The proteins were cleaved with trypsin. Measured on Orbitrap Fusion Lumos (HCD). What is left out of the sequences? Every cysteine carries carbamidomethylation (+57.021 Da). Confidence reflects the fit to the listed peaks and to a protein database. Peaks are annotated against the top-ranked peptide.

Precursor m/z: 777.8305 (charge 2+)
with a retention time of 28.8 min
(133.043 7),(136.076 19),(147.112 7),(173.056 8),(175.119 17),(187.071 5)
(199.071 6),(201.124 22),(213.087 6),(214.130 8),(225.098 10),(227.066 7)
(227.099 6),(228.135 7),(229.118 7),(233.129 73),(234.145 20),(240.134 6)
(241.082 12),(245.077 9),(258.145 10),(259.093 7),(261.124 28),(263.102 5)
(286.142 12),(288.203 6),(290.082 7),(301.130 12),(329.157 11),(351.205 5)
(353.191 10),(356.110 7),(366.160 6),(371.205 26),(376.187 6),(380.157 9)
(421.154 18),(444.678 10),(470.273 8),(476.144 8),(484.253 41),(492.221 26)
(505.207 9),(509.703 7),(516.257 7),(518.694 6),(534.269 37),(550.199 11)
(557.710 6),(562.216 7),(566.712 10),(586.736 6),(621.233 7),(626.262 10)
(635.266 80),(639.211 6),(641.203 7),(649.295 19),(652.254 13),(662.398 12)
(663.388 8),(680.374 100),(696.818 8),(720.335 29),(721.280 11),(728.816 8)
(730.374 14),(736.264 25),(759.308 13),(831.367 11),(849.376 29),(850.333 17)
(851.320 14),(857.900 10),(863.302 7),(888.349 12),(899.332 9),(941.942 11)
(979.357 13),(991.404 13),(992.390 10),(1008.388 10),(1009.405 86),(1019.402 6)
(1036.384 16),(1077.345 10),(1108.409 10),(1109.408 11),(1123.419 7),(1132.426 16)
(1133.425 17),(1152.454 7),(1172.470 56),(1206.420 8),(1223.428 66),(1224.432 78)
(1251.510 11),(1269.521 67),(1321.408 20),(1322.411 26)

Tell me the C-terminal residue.
Lysine, K.

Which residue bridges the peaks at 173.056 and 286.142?
Here the gap is 113.086, a match for leucine or isoleucine (L/I) with its residue mass of 113.084.

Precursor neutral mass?
The m/z less the proton mass (1.00728), all multiplied by 2, is 1553.646 Da.

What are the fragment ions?
* 147.112 = y1 +K
* 234.145 = y2 +S
* 371.205 = y3 +H
* 534.269 = y4 +Y
* 649.295 = y5 +D
* 720.335 = y6 +A
* 849.376 = y7 +E
* 1009.405 = y8 +C
* 505.207 = y8^2+
* 1172.470 = y9 +Y
* 586.736 = y9^2+
* 1269.521 = y10 +P
* 635.266 = y10^2+
* 173.056 = b2 +DG
* 286.142 = b3 +L
* 353.191 = y3-H2O
* 516.257 = y4-H2O
* 831.367 = y7-H2O
* 991.404 = y8-H2O
* 992.390 = y8-NH3
* 1251.510 = y10-H2O
* 626.262 = y10-H2O^2+
* 888.349 = b8-H2O
* 652.254 = b11-H2O^2+
* 258.145 = a3
* 421.154 = PYC internal
* 476.144 = CEAD internal
* 550.199 = PYCE internal
* 621.233 = PYCEA internal
* 736.264 = PYCEAD internal
* 133.043 = immonium C(cam)
* 136.076 = immonium Y

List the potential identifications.
1. DGLPYCEADYHSK (99%)